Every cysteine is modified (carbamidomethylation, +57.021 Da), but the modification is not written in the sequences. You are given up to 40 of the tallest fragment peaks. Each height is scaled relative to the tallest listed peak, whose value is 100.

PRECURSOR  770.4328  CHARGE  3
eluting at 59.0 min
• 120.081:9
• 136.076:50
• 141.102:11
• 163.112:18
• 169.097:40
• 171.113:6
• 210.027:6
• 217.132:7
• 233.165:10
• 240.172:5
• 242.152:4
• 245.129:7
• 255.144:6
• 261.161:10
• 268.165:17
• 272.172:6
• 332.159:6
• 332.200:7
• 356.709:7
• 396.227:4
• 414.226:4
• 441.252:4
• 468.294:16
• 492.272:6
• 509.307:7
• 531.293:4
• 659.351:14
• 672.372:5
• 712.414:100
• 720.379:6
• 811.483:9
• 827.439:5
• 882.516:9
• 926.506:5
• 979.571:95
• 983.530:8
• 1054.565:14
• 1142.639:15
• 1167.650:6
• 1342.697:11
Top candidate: LFAAGAQPAVGALYPAVPFPVPR
Probability correct: 99%
Not ruled out: none found
Mods: none | Chemical formula: C112H169N27O26 | Intensity explained: 89% | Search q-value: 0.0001 | Observed mass: 2308.277 Da | Stretches of unproven order: L1-F2, A4-A6, P8-A9, P18-F19, P20-V21, P22-R23
Fragment ions:
• 120.081:9 [F immonium]
• 136.076:50 [Y immonium]
• 141.102:11 [int. PA-CO]
• 163.112:18 [none]
• 169.097:40 [int. PA]
• 171.113:6 [int. AV]
• 210.027:6 [none]
• 217.132:7 [int. PF-CO]
• 233.165:10 [a2]
• 240.172:5 [none]
• 242.152:4 [int. GAL]
• 245.129:7 [int. PF]
• 255.144:6 [y2-NH3]
• 261.161:10 [b2]
• 268.165:17 [int. PAV]
• 272.172:6 [y2]
• 332.159:6 [int. YPA]
• 332.200:7 [b3]
• 356.709:7 [y6++]
• 396.227:4 [int. QPAV]
• 414.226:4 [none]
• 441.252:4 [int. VPFP]
• 468.294:16 [y4]
• 492.272:6 [none]
• 509.307:7 [int. PAVGAL]
• 531.293:4 [b6]
• 659.351:14 [b7]
• 672.372:5 [none]
• 712.414:100 [y6]
• 720.379:6 [none]
• 811.483:9 [y7]
• 827.439:5 [b9]
• 882.516:9 [y8]
• 926.506:5 [b10]
• 979.571:95 [y9]
• 983.530:8 [b11]
• 1054.565:14 [b12]
• 1142.639:15 [y10]
• 1167.650:6 [b13]
• 1342.697:11 [none]

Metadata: The peptides result from digestion with trypsin. Which instrument and fragmentation? Q Exactive and HCD.